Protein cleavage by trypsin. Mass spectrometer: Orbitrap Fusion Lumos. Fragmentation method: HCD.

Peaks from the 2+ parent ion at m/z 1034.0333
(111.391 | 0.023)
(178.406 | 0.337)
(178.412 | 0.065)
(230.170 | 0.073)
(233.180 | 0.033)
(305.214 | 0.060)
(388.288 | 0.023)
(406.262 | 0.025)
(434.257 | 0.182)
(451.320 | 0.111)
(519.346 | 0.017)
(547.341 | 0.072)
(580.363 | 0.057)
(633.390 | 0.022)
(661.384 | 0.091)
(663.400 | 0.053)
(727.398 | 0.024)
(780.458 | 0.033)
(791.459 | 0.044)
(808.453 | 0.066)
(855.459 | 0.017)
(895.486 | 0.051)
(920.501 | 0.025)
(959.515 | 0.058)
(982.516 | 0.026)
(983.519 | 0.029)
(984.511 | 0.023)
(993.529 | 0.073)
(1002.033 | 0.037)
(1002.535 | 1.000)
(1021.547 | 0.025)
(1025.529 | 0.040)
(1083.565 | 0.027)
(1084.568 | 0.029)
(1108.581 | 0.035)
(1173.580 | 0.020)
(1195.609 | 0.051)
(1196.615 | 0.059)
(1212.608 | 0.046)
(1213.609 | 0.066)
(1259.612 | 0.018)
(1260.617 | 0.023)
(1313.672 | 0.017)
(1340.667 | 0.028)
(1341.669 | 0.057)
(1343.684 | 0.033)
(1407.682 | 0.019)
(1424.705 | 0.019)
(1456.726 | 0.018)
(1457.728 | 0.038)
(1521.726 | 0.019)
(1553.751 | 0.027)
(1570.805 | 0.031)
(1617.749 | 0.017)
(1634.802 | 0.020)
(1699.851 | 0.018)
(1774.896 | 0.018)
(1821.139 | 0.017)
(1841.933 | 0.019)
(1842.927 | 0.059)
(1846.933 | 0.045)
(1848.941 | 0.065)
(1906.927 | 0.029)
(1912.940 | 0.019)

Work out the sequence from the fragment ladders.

The uncharged mass of the precursor at m/z 1034.0333 (2+) is 2066.052 Da.

y ladder as read from the C-terminus, with water plus a proton (19.018) as the base:
y1 451.320: +432.302 = K(+304.21)
y2 580.363: +129.043 = E
y3 727.398: +147.035 = M(+15.99)
y4 855.459: +128.061 = Q
y(n) 1259.612: +404.153 = an open gap
What remains between the final y ion and the whole peptide (MH+)? 807.45 = an open gap

b-ion ladder, read starting at the N-terminus, from a single proton (1.007):
b1 434.257: +433.250 = E with the terminal +304.21
b2 547.341: +113.084 = L/I
b3 661.384: +114.043 = N
b4 808.453: +147.069 = F
b5 895.486: +87.033 = S
b6 982.516: +87.030 = S
b7 1083.565: +101.049 = T
b8 1212.608: +129.043 = E
b9 1340.667: +128.059 = Q
Gap between the last b ion and the whole peptide (MH+, less water): 708.38 = an open gap

(tmtpro)-ELNFSSTEQM(ox)EK(tmtpro), calculated mass 2066.049 Da, is the peptide that was matched. The steps do not tell L from I, so the letters chosen there are not shown by the ladders.

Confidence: very high
Assigned peaks:
- 305.214: tag ion
- 406.262: a1
- 434.257: b1
- 451.320: y1
- 519.346: a2
- 547.341: b2
- 580.363: y2
- 633.390: a3
- 661.384: b3
- 663.400: y3-CH4SO
- 727.398: y3
- 780.458: a4
- 791.459: y4-CH4SO
- 808.453: b4
- 855.459: y4
- 895.486: b5
- 920.501: y5-CH4SO
- 982.516: b6
- 983.519: b6 isotope
- 1002.033: parent-CH4SO 2+
- 1021.547: y6-CH4SO
- 1025.529: parent-NH3 2+
- 1083.565: b7
- 1084.568: b7 isotope
- 1108.581: y7-CH4SO
- 1195.609: y8-CH4SO
- 1196.615: y8-CH4SO isotope
- 1212.608: b8
- 1213.609: b8 isotope
- 1259.612: y8
- 1260.617: y8 isotope
- 1340.667: b9
- 1456.726: y10-CH4SO